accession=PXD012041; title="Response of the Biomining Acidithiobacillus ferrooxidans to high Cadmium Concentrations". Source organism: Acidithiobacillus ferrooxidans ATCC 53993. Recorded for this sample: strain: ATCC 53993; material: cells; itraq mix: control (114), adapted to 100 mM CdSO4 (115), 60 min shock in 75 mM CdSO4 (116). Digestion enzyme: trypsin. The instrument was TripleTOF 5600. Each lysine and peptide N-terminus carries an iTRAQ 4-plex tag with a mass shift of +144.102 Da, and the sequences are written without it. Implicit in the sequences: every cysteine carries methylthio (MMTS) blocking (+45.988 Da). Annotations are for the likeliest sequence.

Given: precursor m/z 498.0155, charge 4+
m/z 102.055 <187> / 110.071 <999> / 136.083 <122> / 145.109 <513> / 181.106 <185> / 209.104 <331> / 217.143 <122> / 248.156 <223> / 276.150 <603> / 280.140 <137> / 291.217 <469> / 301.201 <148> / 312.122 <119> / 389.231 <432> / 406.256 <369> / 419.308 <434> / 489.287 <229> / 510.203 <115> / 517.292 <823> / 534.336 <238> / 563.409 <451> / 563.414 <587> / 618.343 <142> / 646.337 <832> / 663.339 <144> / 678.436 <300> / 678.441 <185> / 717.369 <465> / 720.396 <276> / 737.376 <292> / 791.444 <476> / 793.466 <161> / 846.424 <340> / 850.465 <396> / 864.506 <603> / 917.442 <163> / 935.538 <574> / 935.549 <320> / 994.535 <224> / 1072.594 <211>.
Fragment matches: y1 +K 291.217, y2 +K 563.414, y3 +D 678.441, y4 +D 793.466, y5 +A 864.506, y6 +A 935.538, y7 +H 1072.594, b1 +M 276.150, b2 +I 389.231, b3 +Q 517.292, b4 +E 646.337, b5 +A 717.369, b6 +E 846.424, b7 +A 917.442, a1 248.156, a4 618.343, internal AH 209.104, internal AHA 280.140, imm E 102.055, imm H 110.071, tag ion 145.109
Best candidate: MIQEAEAHAADDKK
Estimated probability: 0.99
PTMs: only the fixed ones | Formula: C76[13C]9H141N22[15N]3O27S | Calculated mass: 1988.0362 Da | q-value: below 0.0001 | Taxon: Acidithiobacillus ferrooxidans | Neutral mass: 1988.033 Da | Residues whose order the peaks leave open: none